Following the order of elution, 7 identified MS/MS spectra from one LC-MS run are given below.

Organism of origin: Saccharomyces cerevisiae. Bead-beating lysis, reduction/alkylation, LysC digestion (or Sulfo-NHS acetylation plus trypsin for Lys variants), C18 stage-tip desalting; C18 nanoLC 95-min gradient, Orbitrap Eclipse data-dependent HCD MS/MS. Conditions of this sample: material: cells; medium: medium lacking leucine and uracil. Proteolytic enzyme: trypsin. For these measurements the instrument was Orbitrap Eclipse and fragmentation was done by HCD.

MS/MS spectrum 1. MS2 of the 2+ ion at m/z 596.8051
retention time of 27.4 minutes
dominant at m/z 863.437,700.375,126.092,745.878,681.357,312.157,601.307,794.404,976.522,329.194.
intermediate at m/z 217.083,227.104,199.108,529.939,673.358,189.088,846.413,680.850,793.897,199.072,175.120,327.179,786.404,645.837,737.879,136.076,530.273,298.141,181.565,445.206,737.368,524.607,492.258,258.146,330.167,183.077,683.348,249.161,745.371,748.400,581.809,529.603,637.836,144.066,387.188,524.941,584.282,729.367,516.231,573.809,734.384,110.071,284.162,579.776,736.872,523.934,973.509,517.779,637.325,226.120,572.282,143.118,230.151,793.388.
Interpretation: DTLYVRPQSN (prob. 99%)
PTMs: none; Molecular formula: C51H81N15O18; Explained intensity: 40%; Backbone bonds with an ion: 6 of 9; Order not shown by the fragments: D1-T2, P7-Q8, S9-N10
Interpreted peaks:
* 863.44 = y7
* 700.38 = y6
* 312.16 = b3-H2O
* 601.31 = y5
* 976.52 = y8
* 217.08 = b2
* 189.09 = a2
* 846.41 = y7-NH3
* 199.07 = b2-H2O
* 136.08 = imm. Y
* 445.21 = y4
* 330.17 = b3
* 683.35 = y6-NH3
* 748.40 = b6
* 584.28 = y5-NH3
* 973.51 = b8
* 226.12 = PQ internal

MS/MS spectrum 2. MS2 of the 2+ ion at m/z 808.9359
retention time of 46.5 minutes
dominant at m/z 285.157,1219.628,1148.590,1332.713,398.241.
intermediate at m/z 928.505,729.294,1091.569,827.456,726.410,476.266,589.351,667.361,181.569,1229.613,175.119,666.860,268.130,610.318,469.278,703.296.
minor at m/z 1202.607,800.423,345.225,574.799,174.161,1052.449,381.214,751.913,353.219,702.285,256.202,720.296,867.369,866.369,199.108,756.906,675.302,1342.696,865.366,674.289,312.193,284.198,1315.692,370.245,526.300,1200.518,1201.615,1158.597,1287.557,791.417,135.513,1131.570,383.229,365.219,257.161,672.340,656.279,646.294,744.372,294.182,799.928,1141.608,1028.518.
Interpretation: NK[Acetyl]IAGYTTHLMK[Acetyl]R (prob. 90%)
PTMs: acetylation on K2 and acetylation on K12; Molecular formula: C71H117N21O20S; Explained intensity: 82%; Backbone bonds with an ion: 12 of 12; Order not shown by the fragments: none
Interpreted peaks:
* 285.16 = b2
* 1219.63 = y10
* 1148.59 = y9
* 1332.71 = y11
* 398.24 = b3
* 928.51 = y7
* 1091.57 = y8
* 827.46 = y6
* 726.41 = y5
* 476.27 = y3
* 589.35 = y4
* 667.36 = y11²⁺ 13C
* 175.12 = y1
* 666.86 = y11²⁺
* 268.13 = b2-NH3
* 610.32 = y10²⁺
* 469.28 = b4
* 1202.61 = y10-NH3
* 800.42 = prec-NH3²⁺
* 345.23 = y2
* 574.80 = y9²⁺
* 381.21 = b3-NH3
* 751.91 = y12²⁺
* 256.20 = K[Acetyl]I-CO internal
* 284.20 = K[Acetyl]I internal
* 1315.69 = y11-NH3
* 370.25 = a3
* 526.30 = b5
* 1201.62 = y10-H2O
* 1131.57 = y9-NH3
* 257.16 = a2
* 672.34 = b6-NH3
* 799.93 = prec-H2O²⁺
* 1141.61 = b10
* 1028.52 = b9

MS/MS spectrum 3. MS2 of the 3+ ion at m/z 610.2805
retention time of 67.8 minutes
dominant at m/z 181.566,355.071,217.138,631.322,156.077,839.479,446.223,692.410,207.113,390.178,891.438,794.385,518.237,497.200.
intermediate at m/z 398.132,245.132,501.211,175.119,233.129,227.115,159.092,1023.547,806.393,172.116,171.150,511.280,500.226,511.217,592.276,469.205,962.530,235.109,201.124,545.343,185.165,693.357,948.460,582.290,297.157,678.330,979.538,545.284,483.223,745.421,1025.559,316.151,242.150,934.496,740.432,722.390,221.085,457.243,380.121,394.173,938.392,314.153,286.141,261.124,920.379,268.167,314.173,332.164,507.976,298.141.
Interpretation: MLSFEGDTGPYLQYAH (prob. 99%)
PTMs: none; Molecular formula: C83H117N19O26S; Explained intensity: 33%; Backbone bonds with an ion: 10 of 15; Order not shown by the fragments: M1-L2, F4-T8
Interpreted peaks:
* 217.14 = a2
* 631.32 = y5
* 156.08 = y1
* 446.22 = y7²⁺
* 390.18 = y3
* 891.44 = y7
* 794.39 = y6
* 518.24 = y4
* 245.13 = b2
* 501.21 = y4-NH3
* 227.12 = y2
* 500.23 = y4-H2O
* 948.46 = y8
* 938.39 = b9
* 314.15 = b3-H2O
* 920.38 = b9-H2O
* 332.16 = b3

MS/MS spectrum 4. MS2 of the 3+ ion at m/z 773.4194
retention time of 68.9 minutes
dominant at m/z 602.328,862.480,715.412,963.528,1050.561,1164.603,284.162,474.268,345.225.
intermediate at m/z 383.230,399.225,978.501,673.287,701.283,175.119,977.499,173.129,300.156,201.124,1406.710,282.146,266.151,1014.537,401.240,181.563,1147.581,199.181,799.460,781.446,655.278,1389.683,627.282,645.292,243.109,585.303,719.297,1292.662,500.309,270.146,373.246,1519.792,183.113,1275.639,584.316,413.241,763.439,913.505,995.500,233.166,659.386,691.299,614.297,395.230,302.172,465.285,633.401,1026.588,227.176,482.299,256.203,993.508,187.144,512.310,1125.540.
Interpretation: LSTVVEK[Acetyl]LNQNSTFIQEK[Acetyl]R (prob. 90%)
PTMs: acetylation on K7 and acetylation on K18; Molecular formula: C101H168N28O34; Explained intensity: 77%; Backbone bonds with an ion: 16 of 18; Order not shown by the fragments: L1-S2, E6-K7
Interpreted peaks:
* 602.33 = y4
* 862.48 = y6
* 715.41 = y5
* 963.53 = y7
* 1050.56 = y8
* 1164.60 = y9
* 284.16 = b3-H2O
* 474.27 = y3
* 345.23 = y2
* 383.23 = b4-H2O
* 399.23 = VEK[Acetyl] internal
* 978.50 = b17-H2O²⁺
* 175.12 = y1
* 173.13 = a2
* 300.16 = EK[Acetyl] internal
* 201.12 = b2
* 1406.71 = y11
* 282.15 = EK[Acetyl]-H2O internal
* 401.24 = b4
* 1147.58 = y9-NH3
* 799.46 = b7
* 781.45 = b7-H2O
* 1389.68 = y11-NH3
* 243.11 = NQ internal
* 585.30 = y4-NH3
* 1292.66 = y10
* 500.31 = b5
* 373.25 = a4
* 1519.79 = y12
* 183.11 = b2-H2O
* 1275.64 = y10-NH3
* 584.32 = y4-H2O
* 413.24 = EK[Acetyl]L internal
* 395.23 = EK[Acetyl]L-H2O internal
* 302.17 = b3
* 1026.59 = b9
* 482.30 = b5-H2O
* 512.31 = VEK[Acetyl]L internal

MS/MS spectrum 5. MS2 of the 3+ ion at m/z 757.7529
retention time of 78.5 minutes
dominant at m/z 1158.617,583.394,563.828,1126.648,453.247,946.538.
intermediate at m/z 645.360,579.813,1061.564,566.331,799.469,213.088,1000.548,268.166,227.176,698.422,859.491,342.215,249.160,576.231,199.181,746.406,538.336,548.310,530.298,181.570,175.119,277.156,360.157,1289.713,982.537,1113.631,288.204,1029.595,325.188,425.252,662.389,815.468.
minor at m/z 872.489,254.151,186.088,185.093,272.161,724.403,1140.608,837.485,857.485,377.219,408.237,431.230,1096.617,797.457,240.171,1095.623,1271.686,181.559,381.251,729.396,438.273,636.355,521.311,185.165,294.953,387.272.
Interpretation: IYTK[Acetyl]PK[Acetyl]GQIPDFTDPVVLR (prob. 85%); else something else (prob. 15%)
PTMs: acetylation on K4 and acetylation on K6; Molecular formula: C106H167N25O30; Explained intensity: 70%; Backbone bonds with an ion: 15 of 18; Order not shown by the fragments: I1-Y2, T3-K4, P15-V16
Interpreted peaks:
* 1158.62 = y10
* 583.39 = y5
* 453.25 = PK[Acetyl]GQ internal
* 946.54 = y8
* 645.36 = b5
* 579.81 = y10²⁺
* 1061.56 = y9
* 566.33 = PK[Acetyl]GQI internal
* 799.47 = y7
* 213.09 = PD internal
* 1000.55 = b8
* 268.17 = K[Acetyl]P internal
* 698.42 = y6
* 249.16 = a2
* 576.23 = PDFTD internal
* 548.31 = b4
* 530.30 = b4-H2O
* 175.12 = y1
* 277.16 = b2
* 360.16 = PDF internal
* 982.54 = b8-H2O
* 1113.63 = b9
* 288.20 = y2
* 325.19 = PK[Acetyl]G internal
* 815.47 = b6
* 872.49 = b7
* 254.15 = TK[Acetyl]-H2O internal
* 186.09 = GQ internal
* 185.09 = PD-CO internal
* 272.16 = TK[Acetyl] internal
* 1140.61 = y10-H2O
* 408.24 = b6²⁺
* 1096.62 = b9-H2O 13C
* 797.46 = b6-H2O
* 240.17 = K[Acetyl]P-CO internal
* 1095.62 = b9-H2O
* 438.27 = K[Acetyl]PK[Acetyl] internal
* 636.36 = y11²⁺
* 387.27 = y3

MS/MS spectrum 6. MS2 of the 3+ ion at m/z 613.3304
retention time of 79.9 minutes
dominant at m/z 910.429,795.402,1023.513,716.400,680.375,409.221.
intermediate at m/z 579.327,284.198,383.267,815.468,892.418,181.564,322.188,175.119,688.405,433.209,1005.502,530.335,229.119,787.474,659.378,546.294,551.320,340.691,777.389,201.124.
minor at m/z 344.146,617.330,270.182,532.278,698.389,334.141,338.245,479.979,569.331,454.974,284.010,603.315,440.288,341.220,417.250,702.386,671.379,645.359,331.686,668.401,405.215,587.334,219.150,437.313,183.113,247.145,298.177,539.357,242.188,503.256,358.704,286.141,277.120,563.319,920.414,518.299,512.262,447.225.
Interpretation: LK[Acetyl]VFEGVLDDTK[Acetyl]SFR (prob. 90%)
PTMs: acetylation on K2 and acetylation on K12; Molecular formula: C84H132N20O26; Explained intensity: 85%; Backbone bonds with an ion: 13 of 14; Order not shown by the fragments: L1-K2
Interpreted peaks:
* 910.43 = y7
* 795.40 = y6
* 1023.51 = y8
* 716.40 = b6
* 680.38 = y5
* 409.22 = y3
* 579.33 = y4
* 284.20 = b2
* 383.27 = b3
* 815.47 = b7
* 892.42 = y7-H2O
* 322.19 = y2
* 175.12 = y1
* 688.41 = a6
* 433.21 = VFEG internal
* 1005.50 = y8-H2O
* 530.34 = b4
* 229.12 = LD internal
* 787.47 = a7
* 659.38 = b5
* 546.29 = K[Acetyl]VFE internal
* 340.69 = y5²⁺
* 777.39 = y6-H2O
* 201.12 = LD-CO internal
* 344.15 = LDD internal
* 270.18 = K[Acetyl]V internal
* 698.39 = b6-H2O
* 334.14 = FEG internal
* 417.25 = K[Acetyl]VF internal
* 331.69 = y5-H2O²⁺
* 405.22 = K[Acetyl]SF internal
* 219.15 = VF-CO internal
* 247.15 = VF internal
* 242.19 = K[Acetyl]V-CO internal
* 503.26 = y8-H2O²⁺
* 358.70 = b6²⁺
* 286.14 = EGV internal
* 277.12 = FE internal
* 512.26 = y8²⁺

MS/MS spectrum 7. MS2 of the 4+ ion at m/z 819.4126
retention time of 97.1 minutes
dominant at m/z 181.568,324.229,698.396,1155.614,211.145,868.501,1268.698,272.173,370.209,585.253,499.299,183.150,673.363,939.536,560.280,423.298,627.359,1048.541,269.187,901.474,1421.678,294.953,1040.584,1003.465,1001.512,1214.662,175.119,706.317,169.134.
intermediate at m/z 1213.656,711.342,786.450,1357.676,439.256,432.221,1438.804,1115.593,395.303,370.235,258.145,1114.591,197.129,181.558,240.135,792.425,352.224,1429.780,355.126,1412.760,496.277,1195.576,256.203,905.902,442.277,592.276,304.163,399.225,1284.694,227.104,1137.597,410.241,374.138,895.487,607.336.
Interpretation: GLLTSGAQ[Deamidated]SLVSK[Acetyl]PVSEGDPEMFDILQQER (prob. 85%); else something else (prob. 15%)
PTMs: deamidation on Q8 and acetylation on K13; Molecular formula: C141H228N36O51S; Explained intensity: 14%; Backbone bonds with an ion: 9 of 29; Order not shown by the fragments: G1-S12, K13-M22
Interpreted peaks:
* 673.36 = y5
* 560.28 = y4
* 1048.54 = y8
* 901.47 = y7
* 175.12 = y1
* 786.45 = y6
* 432.22 = y3
* 1115.59 = b12
* 256.20 = a3
* 304.16 = y2